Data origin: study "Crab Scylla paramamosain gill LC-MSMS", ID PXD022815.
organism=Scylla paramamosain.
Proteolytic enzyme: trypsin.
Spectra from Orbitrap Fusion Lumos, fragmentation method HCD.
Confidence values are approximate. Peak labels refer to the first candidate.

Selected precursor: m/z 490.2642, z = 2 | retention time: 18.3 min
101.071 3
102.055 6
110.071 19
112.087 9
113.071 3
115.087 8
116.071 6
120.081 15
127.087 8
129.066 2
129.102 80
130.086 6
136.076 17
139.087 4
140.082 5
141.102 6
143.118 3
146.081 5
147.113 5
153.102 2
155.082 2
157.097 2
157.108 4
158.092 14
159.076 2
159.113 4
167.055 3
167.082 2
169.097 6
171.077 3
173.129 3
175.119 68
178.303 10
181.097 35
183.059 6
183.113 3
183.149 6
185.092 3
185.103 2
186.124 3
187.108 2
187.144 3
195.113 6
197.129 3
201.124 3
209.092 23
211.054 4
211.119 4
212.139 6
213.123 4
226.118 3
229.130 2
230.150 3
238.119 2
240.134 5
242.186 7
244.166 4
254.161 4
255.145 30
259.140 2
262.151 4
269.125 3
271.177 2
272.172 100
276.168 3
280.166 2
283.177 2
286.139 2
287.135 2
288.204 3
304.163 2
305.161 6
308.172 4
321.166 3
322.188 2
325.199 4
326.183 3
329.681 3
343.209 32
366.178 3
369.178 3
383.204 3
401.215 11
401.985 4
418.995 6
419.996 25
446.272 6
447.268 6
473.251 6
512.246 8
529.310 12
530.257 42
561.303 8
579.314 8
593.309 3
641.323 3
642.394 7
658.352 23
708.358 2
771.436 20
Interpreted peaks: y1 +R 175.119; y2 +P 272.172; y3 +E 401.215; y4 +E 530.257; y5 +K 658.352; y5²⁺ 329.681; y6 +L 771.436; b2 +[-17.0265]-QP 209.092; b5 +LKE 579.314; b6 +E 708.358; y1-H2O 157.108; y1-NH3 158.092; y2-H2O 254.161; y2-NH3 255.145; y3-H2O 383.204; y4-H2O 512.246; y5-NH3 641.323; y5-NH3²⁺ 321.166; b3-H2O 304.163; b5-H2O 561.303; a2 181.097; LK internal 242.186; immonium Q 101.071; immonium E 102.055; immonium R-NH3 112.087
What it could be: {"[-17.0265]-QPLKEEPR": "firm"}
PTMs: cyclisation to pyroglutamate on the N-terminus | Calculated monoisotopic mass: 978.5134 Da | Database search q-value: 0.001 | Protein match: Calponin-homology (CH) domain-containing protein (O3P69_019218, A0AAW0SWZ8) | Position in protein: 2120-2127 | Neutral mass: 978.514 Da